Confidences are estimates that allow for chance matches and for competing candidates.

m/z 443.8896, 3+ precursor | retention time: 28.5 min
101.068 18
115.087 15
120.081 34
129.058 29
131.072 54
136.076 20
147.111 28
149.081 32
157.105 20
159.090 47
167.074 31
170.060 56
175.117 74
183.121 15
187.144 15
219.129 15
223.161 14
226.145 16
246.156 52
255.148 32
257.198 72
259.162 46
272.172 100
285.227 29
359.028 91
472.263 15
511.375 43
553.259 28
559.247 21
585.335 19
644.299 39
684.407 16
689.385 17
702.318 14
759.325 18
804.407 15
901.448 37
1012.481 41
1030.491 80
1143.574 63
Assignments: 175.12: y1 +R; 272.17: y2 +P; 901.45: y8; 1030.49: y9 +E; 1143.57: y10 +I; 644.30: b6; 255.15: y2-NH3; 1012.48: y9-H2O; 159.09: Imm-W
Candidate peptides:
  WIESGAEREPR, probability 99%
Elemental formula: C57H88N18O19; Theoretical neutral mass: 1328.6473 Da; Mass error: -0.3 ppm; Bond coverage: 6 of 10; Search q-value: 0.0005; Stretches of unproven order: S4-A6, E7-E9

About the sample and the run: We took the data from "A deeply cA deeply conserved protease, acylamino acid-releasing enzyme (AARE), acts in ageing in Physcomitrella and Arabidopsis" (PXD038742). Recorded for this sample: organism: Physcomitrella patens. The protease used was trypsin. MS instrument: Q Exactive.